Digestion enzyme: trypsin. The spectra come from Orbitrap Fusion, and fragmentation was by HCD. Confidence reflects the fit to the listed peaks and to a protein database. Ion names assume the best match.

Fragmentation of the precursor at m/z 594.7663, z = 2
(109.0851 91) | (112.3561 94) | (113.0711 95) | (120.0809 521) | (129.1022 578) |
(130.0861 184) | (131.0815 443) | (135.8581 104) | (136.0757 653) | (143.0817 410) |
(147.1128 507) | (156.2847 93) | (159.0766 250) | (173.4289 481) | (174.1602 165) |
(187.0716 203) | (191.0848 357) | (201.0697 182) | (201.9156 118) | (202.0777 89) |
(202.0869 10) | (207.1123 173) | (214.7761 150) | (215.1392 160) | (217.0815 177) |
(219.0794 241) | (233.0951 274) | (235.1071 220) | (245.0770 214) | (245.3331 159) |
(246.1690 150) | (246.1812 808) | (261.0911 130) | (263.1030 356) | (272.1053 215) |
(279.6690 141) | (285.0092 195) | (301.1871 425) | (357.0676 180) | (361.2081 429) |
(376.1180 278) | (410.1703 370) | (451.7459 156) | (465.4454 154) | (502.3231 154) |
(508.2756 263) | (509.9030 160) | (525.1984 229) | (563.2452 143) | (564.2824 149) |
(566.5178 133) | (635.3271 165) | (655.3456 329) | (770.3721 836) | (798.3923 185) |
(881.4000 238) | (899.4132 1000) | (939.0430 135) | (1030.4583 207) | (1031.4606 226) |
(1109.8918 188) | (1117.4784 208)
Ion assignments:
y1+ +K	147.1128
y2+ +V	246.1812
y3+ +D	361.2081
y4+ +F	508.2756
y5+ +F	655.3456
y6+ +D	770.3721
y7+ +E	899.4132
y8+ +M	1030.4583
y9+ +S	1117.4784
b2+ +AS	159.0766
y1-H2O+	129.1022
y1-NH3+	130.0861
y7-H2O+	881.4000
b3-H2O+	272.1053
a2+	131.0815
internal-MED	376.1180
internal-DFF	410.1703
internal-DFFD	525.1984
immonium F	120.0809
y8+ M+1	1031.4606
Match: ASMEDFFDVK
Confidence: confident, 99%
Other candidates: none in contention
Modifications: none
Theoretical neutral mass: 1187.5169 Da
Mass error: +1.0 ppm
Intensity explained: 50%
Neutral mass: 1187.518 Da
Order taken from the database: none